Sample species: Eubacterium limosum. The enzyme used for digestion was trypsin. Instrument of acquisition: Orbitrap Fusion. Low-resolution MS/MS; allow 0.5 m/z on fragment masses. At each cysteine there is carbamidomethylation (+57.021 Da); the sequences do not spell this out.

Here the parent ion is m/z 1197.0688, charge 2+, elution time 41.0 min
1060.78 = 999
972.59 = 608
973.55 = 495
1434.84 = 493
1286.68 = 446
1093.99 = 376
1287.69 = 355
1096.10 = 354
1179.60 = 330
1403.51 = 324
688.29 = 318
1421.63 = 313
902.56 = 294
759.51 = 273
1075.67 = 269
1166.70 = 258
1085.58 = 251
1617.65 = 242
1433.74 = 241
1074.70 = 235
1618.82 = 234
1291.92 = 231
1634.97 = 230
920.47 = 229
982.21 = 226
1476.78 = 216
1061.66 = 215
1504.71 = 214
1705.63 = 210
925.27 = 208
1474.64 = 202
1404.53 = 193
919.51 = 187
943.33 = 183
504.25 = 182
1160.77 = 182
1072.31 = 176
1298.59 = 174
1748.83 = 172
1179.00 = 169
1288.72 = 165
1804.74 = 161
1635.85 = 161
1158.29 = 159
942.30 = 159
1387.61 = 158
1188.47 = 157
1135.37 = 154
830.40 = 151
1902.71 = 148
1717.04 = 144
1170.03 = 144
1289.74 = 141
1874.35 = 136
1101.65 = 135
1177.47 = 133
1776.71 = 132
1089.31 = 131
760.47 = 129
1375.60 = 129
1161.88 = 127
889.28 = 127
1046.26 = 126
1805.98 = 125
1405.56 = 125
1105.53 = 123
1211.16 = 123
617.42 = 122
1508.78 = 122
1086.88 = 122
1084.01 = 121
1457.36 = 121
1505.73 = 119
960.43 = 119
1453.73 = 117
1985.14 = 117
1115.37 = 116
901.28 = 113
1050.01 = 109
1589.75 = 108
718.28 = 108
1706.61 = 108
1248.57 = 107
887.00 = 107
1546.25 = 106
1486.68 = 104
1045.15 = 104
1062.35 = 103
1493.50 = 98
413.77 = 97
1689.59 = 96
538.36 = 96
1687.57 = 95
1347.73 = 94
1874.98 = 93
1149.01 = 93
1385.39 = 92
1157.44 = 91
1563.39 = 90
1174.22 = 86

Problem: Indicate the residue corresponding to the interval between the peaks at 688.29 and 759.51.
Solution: Here the gap is 71.22, a match for alanine (A) with its residue mass of 71.04.

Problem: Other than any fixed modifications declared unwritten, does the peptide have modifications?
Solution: No, nothing to report.

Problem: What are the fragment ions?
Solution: 504.25 = y4, 617.42 = y5 +L, 688.29 = y6 +A, 759.51 = y7 +A, 830.40 = y8 +A, 972.59 = y10 +AA, 1085.58 = y11 +I, 1286.68 = y13 +SN, 1433.74 = y14 +F, 1504.71 = y15 +A, 1618.82 = y16 +N, 982.21 = y20++, 889.28 = b8, 960.43 = b9 +A, 1421.63 = b13, 1705.63 = b17, 1776.71 = b18 +A, 942.30 = b9-H2O, 943.33 = b9-NH3, 1177.47 = b11-NH3, 1403.51 = b13-H2O, 1474.64 = b14-H2O, 1617.65 = b16-NH3, 760.47 = y7 13C, 1287.69 = y13 13C, 1505.73 = y15 13C, 1706.61 = b17 13C

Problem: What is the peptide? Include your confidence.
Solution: EDWGTGENAFSNIAAAAALLDEK (99%)

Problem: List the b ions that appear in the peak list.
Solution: b8, b9, b13, b17 and b18.

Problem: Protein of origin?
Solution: Type 1 encapsulin shell protein (B2M23_19830, A0AAC9W508), residues 144 to 166 (not unique: other genes encoding it, 1).

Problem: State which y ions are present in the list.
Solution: y4, y5, y6, y7, y8, y10, y11, y13, y14, y15, y16 and y20.

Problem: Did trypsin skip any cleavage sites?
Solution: No.